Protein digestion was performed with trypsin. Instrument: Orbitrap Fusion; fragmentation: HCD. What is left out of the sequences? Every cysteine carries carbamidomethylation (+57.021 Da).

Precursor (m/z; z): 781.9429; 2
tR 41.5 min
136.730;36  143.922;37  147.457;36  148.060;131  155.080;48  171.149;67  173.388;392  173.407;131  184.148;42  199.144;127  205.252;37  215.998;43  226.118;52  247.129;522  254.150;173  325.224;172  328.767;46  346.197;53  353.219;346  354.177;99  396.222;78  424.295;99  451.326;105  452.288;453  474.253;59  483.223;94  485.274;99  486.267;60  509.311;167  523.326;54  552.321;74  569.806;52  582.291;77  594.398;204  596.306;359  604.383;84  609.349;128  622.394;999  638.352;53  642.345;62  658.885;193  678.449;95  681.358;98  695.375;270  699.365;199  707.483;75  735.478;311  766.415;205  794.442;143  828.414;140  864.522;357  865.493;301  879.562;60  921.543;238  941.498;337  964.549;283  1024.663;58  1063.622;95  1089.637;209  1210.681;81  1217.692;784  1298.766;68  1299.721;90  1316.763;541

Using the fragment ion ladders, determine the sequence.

Precursor at m/z 781.9429 and 2+, hence neutral mass 1561.871 Da.

y ladder from the C-terminus, baseline water + proton = 19.018:
y1 148.060: +129.042 = E
y2 247.129: +99.069 = V
y3 346.197: +99.068 = V
y4 474.253: +128.056 = Q
y6 642.345: +168.092 = a mass that would fit A + P
y7 699.365: +57.020 = G
y8 828.414: +129.049 = E
y9 941.498: +113.084 = L/I
y ion 1210.681: +269.183 = a mass that would fit L/I + R
Gap between the last y ion and the whole peptide (MH+): 352.20 = a gap of unknown composition

The b series goes from the N-terminus, and its starting value is a proton (1.007):
b2 155.080: +154.073 = a mass that would fit G + P
b3 254.150: +99.070 = V
b4 353.219: +99.069 = V
b5 452.288: +99.069 = V
b6 509.311: +57.023 = G
b7 622.394: +113.083 = L/I
b8 735.478: +113.084 = L/I
b9 864.522: +129.044 = E
b10 921.543: +57.021 = G
b12 1089.637: +168.094 = a mass that would fit A + P
b13 1217.692: +128.055 = Q
b14 1316.763: +99.071 = V
Remainder from the last b ion to MH+ minus water: 228.10 = a mass that would fit D + L/I, or E + V, or M + P, or N + N

These steps get as far as {154.073}VVVGLLEG{168.094}QVVE, leaving the gaps open. Each L may be isoleucine.

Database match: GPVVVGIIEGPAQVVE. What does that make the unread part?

Gap 154.073 -> GP (154.074)
Gap 168.094 -> PA (168.090)
Peptide mass: 1561.872 Da (calculated).

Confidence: confident
Annotation:
ion	m/z
y1	148.060
b2	155.080
int VV-CO	171.149
int VV	199.144
int GPA	226.118
y2	247.129
b3	254.150
a4	325.224
y3	346.197
b4	353.219
int GPAQ	354.177
int PAQV	396.222
a5	424.295
b5	452.288
y4	474.253
b6	509.311
a7	594.398
b7-H2O	604.383
b7	622.394
y6	642.345
y7-H2O	681.358
y7	699.365
a8	707.483
b8	735.478
y8	828.414
b9	864.522
b10	921.543
y9	941.498
b12	1089.637
y12	1210.681
b13	1217.692
b14-NH3	1299.721
b14	1316.763